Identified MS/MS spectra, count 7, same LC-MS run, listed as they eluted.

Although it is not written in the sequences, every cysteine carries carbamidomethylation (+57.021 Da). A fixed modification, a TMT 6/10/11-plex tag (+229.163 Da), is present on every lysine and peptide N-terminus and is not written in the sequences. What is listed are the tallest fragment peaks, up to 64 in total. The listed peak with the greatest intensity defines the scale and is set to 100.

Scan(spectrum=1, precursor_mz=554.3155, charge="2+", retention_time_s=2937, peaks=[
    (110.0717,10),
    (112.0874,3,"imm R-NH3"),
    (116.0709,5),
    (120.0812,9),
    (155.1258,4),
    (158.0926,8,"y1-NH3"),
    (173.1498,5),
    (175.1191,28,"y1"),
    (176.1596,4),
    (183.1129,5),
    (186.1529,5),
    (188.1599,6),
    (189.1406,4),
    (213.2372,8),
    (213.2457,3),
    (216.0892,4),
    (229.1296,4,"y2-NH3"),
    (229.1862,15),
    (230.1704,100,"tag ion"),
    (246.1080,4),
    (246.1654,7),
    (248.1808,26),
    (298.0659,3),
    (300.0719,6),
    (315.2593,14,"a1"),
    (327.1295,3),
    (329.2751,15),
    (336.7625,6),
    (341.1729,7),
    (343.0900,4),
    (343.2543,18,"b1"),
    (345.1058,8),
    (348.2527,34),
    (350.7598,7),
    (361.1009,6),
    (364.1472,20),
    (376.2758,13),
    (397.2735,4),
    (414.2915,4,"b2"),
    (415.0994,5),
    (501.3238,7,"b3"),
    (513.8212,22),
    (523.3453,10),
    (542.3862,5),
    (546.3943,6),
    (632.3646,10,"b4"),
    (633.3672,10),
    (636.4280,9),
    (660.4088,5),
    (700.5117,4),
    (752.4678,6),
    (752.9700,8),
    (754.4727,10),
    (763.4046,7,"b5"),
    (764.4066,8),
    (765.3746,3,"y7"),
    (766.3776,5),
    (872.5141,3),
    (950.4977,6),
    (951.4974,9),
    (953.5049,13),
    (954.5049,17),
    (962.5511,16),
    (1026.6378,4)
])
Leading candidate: LASMMVAR
P(correct): 0.99
Mods: only the fixed ones
Error: +1.9 ppm
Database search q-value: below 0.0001
From protein: Small ribosomal subunit protein uS7 (rpsG, Q31PV3)

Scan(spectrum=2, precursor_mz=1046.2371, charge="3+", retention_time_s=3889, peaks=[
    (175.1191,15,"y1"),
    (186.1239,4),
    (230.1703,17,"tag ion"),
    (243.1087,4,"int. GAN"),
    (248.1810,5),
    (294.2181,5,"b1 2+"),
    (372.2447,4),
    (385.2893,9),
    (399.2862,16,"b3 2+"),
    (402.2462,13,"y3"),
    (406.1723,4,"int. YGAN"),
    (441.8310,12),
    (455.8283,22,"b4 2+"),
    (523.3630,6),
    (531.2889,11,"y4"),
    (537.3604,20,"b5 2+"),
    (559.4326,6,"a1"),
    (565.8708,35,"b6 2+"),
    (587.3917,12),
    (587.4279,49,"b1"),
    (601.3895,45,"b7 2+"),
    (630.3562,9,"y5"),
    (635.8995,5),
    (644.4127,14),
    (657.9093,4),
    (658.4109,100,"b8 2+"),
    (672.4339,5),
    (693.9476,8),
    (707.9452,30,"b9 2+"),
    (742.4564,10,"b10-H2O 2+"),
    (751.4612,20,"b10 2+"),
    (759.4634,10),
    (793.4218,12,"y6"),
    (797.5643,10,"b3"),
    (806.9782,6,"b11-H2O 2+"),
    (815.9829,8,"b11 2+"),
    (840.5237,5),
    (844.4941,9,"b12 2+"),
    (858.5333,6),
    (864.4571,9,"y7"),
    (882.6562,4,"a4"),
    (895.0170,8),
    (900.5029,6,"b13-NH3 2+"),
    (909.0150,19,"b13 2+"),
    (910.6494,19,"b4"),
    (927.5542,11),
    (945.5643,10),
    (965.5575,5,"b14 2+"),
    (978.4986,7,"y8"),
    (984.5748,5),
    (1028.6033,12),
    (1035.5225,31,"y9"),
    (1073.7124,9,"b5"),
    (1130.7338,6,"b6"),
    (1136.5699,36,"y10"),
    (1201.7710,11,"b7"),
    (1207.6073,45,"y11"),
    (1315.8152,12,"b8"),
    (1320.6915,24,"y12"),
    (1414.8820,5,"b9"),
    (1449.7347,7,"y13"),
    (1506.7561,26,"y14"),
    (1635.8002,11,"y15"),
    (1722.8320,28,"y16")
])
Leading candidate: KPLIYGANVSEGELATGNAYVEQVR
P(correct): 0.99
Mods: only the fixed ones
Error: -2.4 ppm
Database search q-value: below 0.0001
From protein: Ribosome-binding ATPase YchF (ychF, Q31QT3)

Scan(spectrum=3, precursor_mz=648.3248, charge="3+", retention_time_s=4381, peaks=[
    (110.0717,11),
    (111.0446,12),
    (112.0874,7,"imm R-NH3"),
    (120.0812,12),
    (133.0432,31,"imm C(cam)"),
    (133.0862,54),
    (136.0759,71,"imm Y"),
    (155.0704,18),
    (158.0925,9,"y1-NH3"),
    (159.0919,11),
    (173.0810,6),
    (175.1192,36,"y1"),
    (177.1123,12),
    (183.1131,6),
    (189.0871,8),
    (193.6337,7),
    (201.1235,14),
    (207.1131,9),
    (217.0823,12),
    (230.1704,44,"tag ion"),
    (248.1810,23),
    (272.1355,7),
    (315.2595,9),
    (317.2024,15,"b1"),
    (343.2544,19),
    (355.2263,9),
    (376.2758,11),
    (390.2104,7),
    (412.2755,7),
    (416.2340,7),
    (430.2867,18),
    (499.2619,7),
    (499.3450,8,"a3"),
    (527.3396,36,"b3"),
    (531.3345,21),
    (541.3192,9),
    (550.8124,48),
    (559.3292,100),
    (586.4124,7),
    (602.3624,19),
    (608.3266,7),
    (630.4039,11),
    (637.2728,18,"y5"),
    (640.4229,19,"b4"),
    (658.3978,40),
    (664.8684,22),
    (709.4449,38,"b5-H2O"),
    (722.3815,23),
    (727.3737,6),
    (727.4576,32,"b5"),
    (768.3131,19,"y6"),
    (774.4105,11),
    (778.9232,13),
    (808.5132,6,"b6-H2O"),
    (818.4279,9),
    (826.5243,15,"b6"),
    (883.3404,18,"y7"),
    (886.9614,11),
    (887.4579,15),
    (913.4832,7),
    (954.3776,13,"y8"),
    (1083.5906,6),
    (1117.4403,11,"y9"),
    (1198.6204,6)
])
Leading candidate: SPLLSVYADMSNTCR
P(correct): 0.98
Mods: only the fixed ones
Error: +1.8 ppm
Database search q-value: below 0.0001

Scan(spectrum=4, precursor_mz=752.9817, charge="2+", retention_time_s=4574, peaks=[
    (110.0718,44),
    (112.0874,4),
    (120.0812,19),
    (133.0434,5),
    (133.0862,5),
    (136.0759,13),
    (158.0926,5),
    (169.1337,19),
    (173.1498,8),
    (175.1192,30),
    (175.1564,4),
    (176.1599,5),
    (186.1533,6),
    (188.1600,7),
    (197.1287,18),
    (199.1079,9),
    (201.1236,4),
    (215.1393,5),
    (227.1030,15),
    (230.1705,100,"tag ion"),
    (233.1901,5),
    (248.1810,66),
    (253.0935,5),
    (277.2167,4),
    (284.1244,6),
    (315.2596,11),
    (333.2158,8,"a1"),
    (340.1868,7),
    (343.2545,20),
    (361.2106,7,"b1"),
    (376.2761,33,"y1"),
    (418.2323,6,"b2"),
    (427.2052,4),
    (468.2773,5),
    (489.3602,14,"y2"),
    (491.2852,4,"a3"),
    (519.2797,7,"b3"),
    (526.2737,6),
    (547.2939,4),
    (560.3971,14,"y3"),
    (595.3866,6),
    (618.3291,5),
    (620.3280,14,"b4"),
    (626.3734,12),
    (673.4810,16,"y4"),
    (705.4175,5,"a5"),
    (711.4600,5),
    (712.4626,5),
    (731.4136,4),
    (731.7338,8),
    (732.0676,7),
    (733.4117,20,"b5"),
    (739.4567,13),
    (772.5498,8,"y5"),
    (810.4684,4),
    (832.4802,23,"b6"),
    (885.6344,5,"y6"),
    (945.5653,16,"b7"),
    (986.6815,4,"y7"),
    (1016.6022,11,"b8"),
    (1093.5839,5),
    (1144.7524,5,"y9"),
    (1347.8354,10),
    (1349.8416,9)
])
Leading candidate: MGTTLVLALK
P(correct): 0.99
Mods: only the fixed ones
Error: +1.6 ppm
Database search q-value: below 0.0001

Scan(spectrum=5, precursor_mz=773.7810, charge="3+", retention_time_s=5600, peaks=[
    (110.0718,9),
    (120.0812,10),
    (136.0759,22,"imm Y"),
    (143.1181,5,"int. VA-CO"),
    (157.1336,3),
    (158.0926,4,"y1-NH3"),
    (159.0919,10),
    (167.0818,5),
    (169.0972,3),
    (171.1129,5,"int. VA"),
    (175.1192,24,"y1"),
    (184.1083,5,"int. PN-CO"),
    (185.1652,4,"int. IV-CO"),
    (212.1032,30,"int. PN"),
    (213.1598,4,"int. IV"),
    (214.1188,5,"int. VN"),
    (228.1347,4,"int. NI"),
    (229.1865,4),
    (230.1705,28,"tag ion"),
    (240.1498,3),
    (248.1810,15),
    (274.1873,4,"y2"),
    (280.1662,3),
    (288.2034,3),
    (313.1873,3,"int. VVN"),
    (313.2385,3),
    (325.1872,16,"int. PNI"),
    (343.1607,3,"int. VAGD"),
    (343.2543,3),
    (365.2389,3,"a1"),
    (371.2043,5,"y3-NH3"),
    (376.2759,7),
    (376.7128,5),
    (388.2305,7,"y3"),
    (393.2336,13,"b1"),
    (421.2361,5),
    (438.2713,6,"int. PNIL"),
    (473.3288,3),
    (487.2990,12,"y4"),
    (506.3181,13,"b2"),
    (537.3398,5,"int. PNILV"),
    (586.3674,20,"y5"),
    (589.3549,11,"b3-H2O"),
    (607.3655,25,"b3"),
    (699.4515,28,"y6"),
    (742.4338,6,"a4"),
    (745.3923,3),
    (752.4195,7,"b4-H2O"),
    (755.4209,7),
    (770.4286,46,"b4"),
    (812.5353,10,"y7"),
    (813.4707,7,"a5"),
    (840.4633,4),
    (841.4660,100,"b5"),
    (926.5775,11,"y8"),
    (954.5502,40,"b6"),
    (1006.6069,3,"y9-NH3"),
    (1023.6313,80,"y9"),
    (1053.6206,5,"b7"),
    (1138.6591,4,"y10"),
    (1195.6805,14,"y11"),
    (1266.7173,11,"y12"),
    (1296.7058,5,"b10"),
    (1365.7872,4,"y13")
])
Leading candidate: YITYAIVAGDPNILVVNVR
P(correct): 0.99
Mods: only the fixed ones
Error: +0.5 ppm
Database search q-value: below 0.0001
From protein: Phycobiliprotein ApcE (apcE, P28035)

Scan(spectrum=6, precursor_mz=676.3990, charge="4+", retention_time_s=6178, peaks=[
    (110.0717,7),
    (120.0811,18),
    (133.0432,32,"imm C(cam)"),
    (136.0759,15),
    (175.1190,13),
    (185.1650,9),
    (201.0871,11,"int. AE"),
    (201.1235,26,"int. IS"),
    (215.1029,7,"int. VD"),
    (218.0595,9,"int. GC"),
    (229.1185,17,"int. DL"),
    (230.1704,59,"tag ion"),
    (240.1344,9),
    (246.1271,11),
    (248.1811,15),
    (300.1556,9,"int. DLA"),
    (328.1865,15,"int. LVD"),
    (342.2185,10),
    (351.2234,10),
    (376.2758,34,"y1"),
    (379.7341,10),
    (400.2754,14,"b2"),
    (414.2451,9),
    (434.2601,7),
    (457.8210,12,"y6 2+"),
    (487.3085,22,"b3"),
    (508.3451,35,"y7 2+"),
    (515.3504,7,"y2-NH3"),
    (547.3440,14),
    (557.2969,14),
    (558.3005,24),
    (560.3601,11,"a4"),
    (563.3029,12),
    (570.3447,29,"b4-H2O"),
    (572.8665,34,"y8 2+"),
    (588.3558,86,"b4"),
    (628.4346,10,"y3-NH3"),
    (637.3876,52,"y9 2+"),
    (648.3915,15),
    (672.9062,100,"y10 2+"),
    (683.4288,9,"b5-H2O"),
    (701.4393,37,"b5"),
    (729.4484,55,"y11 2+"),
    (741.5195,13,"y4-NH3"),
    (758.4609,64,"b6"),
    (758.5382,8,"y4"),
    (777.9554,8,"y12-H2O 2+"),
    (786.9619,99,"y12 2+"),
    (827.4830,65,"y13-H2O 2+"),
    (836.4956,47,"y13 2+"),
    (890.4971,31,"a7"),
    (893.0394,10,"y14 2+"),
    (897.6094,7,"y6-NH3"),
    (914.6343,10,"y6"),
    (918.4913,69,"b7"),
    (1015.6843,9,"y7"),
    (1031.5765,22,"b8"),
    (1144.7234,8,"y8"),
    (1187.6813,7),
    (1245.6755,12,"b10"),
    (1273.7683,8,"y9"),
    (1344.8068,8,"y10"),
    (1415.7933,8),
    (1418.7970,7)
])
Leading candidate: GISTLGCLVDLAEETGVILRK
P(correct): 0.99
Mods: only the fixed ones
Error: +8.0 ppm
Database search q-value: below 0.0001
From protein: Protein RecA (recA, Q31RD9)

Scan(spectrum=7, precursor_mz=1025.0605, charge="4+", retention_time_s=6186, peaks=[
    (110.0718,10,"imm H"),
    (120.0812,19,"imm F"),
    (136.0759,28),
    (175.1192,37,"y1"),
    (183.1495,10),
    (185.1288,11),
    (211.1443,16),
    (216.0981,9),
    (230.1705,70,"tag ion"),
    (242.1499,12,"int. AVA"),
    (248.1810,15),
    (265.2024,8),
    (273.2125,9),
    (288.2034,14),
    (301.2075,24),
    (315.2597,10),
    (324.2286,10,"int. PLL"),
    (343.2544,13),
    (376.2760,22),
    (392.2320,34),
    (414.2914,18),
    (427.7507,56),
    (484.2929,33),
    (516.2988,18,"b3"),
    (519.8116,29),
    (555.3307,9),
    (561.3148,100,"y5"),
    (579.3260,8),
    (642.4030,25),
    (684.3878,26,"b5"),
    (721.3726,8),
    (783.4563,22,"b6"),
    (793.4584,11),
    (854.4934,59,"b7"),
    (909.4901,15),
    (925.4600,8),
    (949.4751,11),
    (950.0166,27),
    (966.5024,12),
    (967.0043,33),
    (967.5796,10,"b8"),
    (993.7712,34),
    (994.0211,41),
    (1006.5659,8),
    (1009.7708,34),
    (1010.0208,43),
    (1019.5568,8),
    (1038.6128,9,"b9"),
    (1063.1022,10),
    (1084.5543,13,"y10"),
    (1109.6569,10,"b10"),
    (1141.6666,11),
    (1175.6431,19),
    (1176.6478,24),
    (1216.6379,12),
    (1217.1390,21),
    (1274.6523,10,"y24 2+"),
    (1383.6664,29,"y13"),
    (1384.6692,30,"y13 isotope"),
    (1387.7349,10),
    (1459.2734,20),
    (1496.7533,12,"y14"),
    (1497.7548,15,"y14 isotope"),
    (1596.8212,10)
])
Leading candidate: NTAPAVAIAALQAQSQGEDPLLLVLPSDHSIADPAAFR
P(correct): 0.90
Mods: only the fixed ones
Error: +8.1 ppm
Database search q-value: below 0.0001

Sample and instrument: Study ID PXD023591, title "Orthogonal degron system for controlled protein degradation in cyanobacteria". The sample under study is from Synechococcus elongatus PCC 7942 = FACHB-805. The study installs and optimizes an orthogonal degron system for inducible, controlled protein degradation in the cyanobacterium Synechococcus elongatus PCC 7942. Proteome-wide effects were assessed by TMT-labelled quantitative proteomics comparing uninduced cultures with cultures induced for 2 h and 4 h, three replicates each, all multiplexed in one run. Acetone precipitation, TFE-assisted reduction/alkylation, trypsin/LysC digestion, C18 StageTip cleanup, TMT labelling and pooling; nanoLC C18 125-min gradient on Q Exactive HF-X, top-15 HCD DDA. Sample conditions: strain: PCC 7942; method: TMT labelling, nanoLC-MS/MS Q Exactive HF-X, HCD DDA; mixed conditions: uninduced, 2 h induced, 4 h induced degron system (3 replicates each). The digestion used trypsin.